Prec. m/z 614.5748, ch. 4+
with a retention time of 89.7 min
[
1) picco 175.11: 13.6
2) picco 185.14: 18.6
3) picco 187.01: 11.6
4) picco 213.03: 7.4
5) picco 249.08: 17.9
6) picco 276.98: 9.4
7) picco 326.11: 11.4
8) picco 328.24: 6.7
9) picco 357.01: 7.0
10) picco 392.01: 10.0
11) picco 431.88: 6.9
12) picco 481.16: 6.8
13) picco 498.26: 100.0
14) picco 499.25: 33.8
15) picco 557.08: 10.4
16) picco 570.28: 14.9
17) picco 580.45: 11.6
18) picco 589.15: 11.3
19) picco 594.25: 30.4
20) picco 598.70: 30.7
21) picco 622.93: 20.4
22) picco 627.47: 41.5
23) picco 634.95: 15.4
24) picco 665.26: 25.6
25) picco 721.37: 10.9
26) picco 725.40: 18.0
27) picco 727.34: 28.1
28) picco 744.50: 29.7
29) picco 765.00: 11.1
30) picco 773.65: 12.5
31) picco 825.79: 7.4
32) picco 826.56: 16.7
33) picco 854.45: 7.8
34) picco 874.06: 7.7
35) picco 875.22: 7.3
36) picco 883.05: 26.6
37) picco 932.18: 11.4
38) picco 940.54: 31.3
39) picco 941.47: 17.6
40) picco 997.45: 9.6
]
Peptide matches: {"M(ox)EDALDNYVIRGVTHNIPLLR": 0.99}
Modified residues: oxidation on M1
Molecular formula: C107H175N31O33S
Intensity explained: 64%
Cleavages seen: 11 of 20
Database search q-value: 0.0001
Protein: Propionyl-CoA carboxylase alpha chain, mitochondrial (pcca.L, A0A1L8HH71)
Location: 462-482
Protein's organism: Xenopus laevis
Fragment matches: 175.11 y1 | 249.08 a2 | 276.98 b2 | 392.01 b3 | 431.88 y7²⁺ | 481.16 y4-NH3 | 498.26 y4 | 499.25 y4 M+1 | 589.15 y15³⁺ | 594.25 y5-NH3 | 627.47 y16³⁺ | 665.26 y17³⁺ | 725.40 y6 | 727.34 y19³⁺ | 744.50 y13²⁺ | 825.79 y14²⁺ | 874.06 y15-H2O²⁺ | 883.05 y15²⁺ | 940.54 y16²⁺ | 997.45 y17²⁺

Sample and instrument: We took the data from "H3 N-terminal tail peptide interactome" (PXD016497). Taxon: Xenopus laevis. Recorded for this sample: material: egg extract; extract: biotinylated H3.3 N-terminal tail peptide pull-down, streptavidin beads. The digest was prepared with trypsin. Instrument and fragmentation method: Orbitrap Fusion, HCD. Fragments were measured at unit resolution, so match them within 0.5 m/z.